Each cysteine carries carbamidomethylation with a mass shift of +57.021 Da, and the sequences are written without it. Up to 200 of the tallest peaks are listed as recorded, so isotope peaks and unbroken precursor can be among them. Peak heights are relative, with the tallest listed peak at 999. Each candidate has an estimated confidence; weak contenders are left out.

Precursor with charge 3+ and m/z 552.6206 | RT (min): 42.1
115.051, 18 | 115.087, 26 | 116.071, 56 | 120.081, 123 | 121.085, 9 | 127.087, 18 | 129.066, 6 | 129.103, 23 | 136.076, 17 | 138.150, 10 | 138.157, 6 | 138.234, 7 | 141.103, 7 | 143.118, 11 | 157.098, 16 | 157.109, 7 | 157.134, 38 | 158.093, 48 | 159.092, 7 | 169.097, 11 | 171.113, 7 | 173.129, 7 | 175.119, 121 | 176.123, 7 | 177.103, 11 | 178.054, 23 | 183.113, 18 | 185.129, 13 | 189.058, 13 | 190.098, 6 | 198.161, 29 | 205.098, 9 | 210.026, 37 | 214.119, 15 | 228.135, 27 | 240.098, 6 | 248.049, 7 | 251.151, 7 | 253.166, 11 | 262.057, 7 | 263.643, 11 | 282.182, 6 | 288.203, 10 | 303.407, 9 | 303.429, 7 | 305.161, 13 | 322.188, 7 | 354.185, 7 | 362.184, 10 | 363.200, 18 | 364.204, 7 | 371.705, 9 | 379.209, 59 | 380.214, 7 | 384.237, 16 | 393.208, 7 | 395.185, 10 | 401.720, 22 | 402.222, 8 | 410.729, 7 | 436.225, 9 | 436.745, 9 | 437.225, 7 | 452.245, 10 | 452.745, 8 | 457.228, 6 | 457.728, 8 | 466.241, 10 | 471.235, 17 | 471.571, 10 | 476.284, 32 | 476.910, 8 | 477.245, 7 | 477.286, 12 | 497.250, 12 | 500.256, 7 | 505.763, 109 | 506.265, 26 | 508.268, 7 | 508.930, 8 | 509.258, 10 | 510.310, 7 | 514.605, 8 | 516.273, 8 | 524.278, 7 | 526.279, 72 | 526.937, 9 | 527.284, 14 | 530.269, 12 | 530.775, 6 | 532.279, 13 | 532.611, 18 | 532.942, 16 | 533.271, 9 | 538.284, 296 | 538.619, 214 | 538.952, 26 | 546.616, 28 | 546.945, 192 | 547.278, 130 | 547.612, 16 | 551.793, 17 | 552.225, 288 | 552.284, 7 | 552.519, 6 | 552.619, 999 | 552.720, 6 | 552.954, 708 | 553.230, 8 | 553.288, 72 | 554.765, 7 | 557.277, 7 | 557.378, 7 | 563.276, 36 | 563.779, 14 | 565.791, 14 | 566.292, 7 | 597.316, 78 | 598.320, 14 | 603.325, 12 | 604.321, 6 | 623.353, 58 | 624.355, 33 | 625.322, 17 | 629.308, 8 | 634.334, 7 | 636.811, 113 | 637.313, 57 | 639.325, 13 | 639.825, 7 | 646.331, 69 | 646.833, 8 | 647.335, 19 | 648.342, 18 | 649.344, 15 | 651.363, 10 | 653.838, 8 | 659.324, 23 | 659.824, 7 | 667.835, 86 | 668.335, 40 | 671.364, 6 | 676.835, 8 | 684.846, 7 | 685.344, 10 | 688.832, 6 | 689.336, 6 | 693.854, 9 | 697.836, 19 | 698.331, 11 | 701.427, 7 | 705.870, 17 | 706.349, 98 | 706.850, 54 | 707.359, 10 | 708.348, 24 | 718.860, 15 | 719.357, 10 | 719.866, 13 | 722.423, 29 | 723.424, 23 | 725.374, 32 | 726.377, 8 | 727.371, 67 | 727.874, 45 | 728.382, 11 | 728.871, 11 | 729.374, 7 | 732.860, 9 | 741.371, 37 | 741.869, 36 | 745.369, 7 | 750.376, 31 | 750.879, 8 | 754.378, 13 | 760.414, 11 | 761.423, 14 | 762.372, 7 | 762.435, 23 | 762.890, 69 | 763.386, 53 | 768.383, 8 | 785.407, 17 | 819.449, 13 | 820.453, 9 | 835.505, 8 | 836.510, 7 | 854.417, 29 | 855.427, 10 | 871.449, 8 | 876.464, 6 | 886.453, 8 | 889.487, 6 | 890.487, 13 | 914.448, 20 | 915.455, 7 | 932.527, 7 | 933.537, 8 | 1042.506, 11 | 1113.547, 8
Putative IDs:
- [Carbamyl]-ALRFDREQAFGFR (prob. 80%)
- something unlisted (prob. 20%)
Neutral mass: 1654.840 Da
Annotated peaks:
ion	m/z
p^3	552.619
p^3 13C	552.954
p-NH3^3	546.945
p-NH3^3 13C	547.278
immonium F	120.081
y1	175.119
y10^2	636.811
y8^2	505.763
y11-NH3^2	706.349
b11^2	667.835
y5	597.316
y4	526.279
p^3 13C2	553.288
y12-NH3^2	762.890
b5	646.331
y3	379.209
y10^2 13C	637.313
y11-NH3^2 13C	706.850
y12-NH3^2 13C	763.386
y1-NH3	158.093
b11^2 13C	668.335
b12^2	741.371
b12^2 13C	741.869
y9^2	563.276
y6	725.374
y7	854.417
p-H2O^3	546.616
b2	228.135
y8^2 13C	506.265
y6-NH3	708.348
b11-NH3^2	659.324
b6^2	401.720
b7-NH3	914.448
b5 13C	647.335
b1	115.051
b6-NH3	785.407
p-NH3^3 13C2	547.612
b3	384.237
y9^2 13C	563.779
b9^2	565.791
y4 13C	527.284
y5 13C	598.320
b10^2	639.325
y2-NH3	305.161
y8-NH3^2	497.250
b8^2	530.269
b8-NH3	1042.506
FG-CO internal	177.103
y4^2	263.643
y3-NH3	362.184
b7^2	466.241
y7 13C	855.427
b12-NH3^2	732.860
immonium F 13C	121.085
FG internal	205.098
b6^2 13C	402.222
b7-NH3^2	457.728
y12^3	514.605
y6 13C	726.377
b5-NH3	629.308
y11^3	476.910
b9-NH3	1113.547
b11-NH3^2 13C	659.824
b10^2 13C	639.825
y9-NH3^2	554.765
b9^2 13C	566.292
y3 13C	380.214
b9-NH3^2	557.277
y11^3 13C	477.245
y1 13C	176.123
y1-H2O	157.109
b6-NH3^2	393.208
y4-H2O	508.268
b7-NH3 13C	915.455
y2	322.188
b8^2 13C	530.775

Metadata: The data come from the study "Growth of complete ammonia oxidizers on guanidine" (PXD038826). The sample under study is from Candidatus Nitrospira inopinata. The protease here was trypsin. Measured on Q Exactive HF (HCD).